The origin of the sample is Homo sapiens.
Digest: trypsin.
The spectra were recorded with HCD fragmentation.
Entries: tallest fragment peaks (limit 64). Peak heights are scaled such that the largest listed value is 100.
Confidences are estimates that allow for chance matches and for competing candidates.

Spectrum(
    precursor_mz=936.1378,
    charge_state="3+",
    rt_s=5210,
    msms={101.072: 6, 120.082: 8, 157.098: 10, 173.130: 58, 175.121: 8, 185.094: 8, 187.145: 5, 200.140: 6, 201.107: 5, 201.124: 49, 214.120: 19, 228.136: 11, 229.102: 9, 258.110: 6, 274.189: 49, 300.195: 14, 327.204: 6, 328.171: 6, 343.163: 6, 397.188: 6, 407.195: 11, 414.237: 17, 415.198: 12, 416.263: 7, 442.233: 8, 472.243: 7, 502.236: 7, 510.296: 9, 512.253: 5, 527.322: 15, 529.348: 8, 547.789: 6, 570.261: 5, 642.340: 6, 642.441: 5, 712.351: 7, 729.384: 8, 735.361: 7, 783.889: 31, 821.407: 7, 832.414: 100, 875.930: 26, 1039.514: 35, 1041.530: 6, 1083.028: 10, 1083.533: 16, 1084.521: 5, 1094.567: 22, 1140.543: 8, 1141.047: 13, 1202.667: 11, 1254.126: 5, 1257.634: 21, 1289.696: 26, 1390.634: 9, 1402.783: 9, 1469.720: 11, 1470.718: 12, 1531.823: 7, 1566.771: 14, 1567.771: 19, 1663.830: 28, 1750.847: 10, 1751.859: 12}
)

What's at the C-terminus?
R (arginine).

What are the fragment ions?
[(120.082, "imm F"), (157.098, "int. SP-CO"), (173.130, "a2"), (175.121, "y1"), (185.094, "int. SP"), (200.140, "int. NL-CO"), (201.107, "int. PM-CO"), (201.124, "b2"), (214.120, "int. VN"), (228.136, "int. NL"), (229.102, "int. PM"), (274.189, "y2"), (300.195, "b3"), (327.204, "int. IVN"), (328.171, "int. PMV"), (343.163, "int. NLD"), (407.195, "int. PPPD"), (414.237, "b4"), (442.233, "int. VNLD"), (510.296, "b5-NH3"), (527.322, "b5"), (547.789, "y9^2+"), (570.261, "int. PPPDY"), (712.351, "b7-NH3"), (729.384, "b7"), (735.361, "y12^2+"), (783.889, "y13^2+"), (832.414, "y14^2+"), (875.930, "y15^2+"), (1039.514, "y18^2+"), (1083.028, "y19^2+"), (1083.533, "y19^2+ M+1"), (1094.567, "y9"), (1140.543, "y20^2+"), (1141.047, "y20^2+ M+1"), (1257.634, "y10"), (1469.720, "y12"), (1470.718, "y12 M+1"), (1566.771, "y13"), (1567.771, "y13 M+1"), (1663.830, "y14"), (1750.847, "y15"), (1751.859, "y15 M+1")]

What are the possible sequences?
SIVNLDSPMVSPPPDYPGEFFKDVR (secure)

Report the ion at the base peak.
The signal at m/z 832.414 is annotated y14^2+: the last 14 residues (PPPDYPGEFFKDVR), charge 2+.

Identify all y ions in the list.
y1, y2, y9, y10, y12, y13, y14, y15, y18, y19 and y20.

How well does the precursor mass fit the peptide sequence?
The deviation from the calculated m/z of 936.1301 is +8.3 ppm.

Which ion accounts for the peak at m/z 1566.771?
The ion y13 gives the peak at m/z 1566.771; it corresponds to the last 13 residues (PPDYPGEFFKDVR), charge 1+.